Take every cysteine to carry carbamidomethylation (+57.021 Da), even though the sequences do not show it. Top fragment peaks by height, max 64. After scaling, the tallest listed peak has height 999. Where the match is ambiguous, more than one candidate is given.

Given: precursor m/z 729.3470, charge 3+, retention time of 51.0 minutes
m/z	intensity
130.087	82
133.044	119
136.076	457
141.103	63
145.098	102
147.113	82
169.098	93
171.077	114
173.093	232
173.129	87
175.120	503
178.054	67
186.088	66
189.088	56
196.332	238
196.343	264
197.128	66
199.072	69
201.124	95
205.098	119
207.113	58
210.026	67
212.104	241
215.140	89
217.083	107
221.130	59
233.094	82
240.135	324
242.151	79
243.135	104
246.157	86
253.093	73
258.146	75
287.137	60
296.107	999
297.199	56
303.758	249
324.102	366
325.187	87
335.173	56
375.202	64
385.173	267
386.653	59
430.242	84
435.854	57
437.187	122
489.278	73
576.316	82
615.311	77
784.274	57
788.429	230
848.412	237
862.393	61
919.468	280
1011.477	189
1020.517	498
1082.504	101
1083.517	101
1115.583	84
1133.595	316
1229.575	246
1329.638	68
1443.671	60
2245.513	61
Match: GSLESPATDVFAYTEEGEKR, probability 90%
Modified residues: none; Elemental formula: C94H144N24O36; Calculated mass: 2185.0175 Da; Error: +0.8 ppm; Bonds covered: 8 of 19; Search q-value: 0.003; Observed mass: 2185.019 Da
Peaks accounted for: 175.120: y1, 136.076: imm Y, 240.135: b3-H2O, 385.173: int ESPA, 1229.575: y10, 848.412: y7, 1011.477: y8, 1082.504: y9, 258.146: b3, 489.278: y4, 1443.671: y12

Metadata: The sample was obtained from Equus caballus. The sample: material: dental pulp of cheek tooth; extract: guanidine hydrochloride extract. Digestion was done with trypsin. Spectrometer: Q Exactive HF.